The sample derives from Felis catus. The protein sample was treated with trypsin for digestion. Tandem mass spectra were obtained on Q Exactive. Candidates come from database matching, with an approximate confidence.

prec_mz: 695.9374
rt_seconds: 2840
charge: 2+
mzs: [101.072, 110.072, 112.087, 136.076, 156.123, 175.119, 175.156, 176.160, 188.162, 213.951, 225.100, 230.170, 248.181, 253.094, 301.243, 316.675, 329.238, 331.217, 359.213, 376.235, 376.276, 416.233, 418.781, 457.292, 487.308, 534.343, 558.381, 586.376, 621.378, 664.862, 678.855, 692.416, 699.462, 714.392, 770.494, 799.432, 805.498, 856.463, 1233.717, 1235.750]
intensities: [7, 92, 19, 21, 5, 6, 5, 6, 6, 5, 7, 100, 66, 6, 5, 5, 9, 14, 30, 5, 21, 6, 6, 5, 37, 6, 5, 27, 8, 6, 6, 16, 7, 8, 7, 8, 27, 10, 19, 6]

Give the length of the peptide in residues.
Residues: 9.

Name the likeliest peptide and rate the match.
EK(tmt)VLASSAK(tmt) (99%)

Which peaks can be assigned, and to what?
230.17 whole tag
487.31 b2
586.38 b3
805.50 y6
376.28 y1
692.42 y5
621.38 y4
699.46 b4
770.49 b5
534.34 y3
558.38 a3

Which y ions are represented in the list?
y1, y3, y4, y5 and y6.

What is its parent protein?
Albumin (ALB, P49064), residues 211 to 219.

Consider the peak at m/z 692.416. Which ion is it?
The ion at m/z 692.416 is y5, corresponding to the last 5 residues (ASSAK), charge 1+.